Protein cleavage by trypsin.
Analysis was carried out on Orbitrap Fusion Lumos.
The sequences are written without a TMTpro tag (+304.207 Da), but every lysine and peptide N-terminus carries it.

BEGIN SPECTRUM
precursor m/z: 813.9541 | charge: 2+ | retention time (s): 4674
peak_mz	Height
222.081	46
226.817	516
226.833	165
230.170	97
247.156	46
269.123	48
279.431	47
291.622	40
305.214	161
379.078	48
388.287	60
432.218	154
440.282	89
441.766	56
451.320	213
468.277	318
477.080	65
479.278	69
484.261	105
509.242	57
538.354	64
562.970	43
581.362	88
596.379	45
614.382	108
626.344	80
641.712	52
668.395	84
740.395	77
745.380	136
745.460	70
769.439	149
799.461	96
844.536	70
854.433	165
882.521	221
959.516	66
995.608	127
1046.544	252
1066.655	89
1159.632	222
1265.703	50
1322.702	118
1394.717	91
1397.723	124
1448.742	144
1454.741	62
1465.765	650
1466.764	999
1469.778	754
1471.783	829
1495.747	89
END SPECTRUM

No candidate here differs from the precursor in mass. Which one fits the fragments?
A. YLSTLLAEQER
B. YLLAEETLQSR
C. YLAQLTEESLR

A; YLSTLLAEQER.

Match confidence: near certain, 99%
Fragment ions:
m/z 305.214: tag ion
m/z 432.218: y3
m/z 440.282: a1
m/z 468.277: b1
m/z 581.362: b2
m/z 668.395: b3
m/z 745.380: y6
m/z 769.439: b4
m/z 882.521: b5
m/z 959.516: y8
m/z 995.608: b6
m/z 1046.544: y9
m/z 1066.655: b7
m/z 1159.632: y10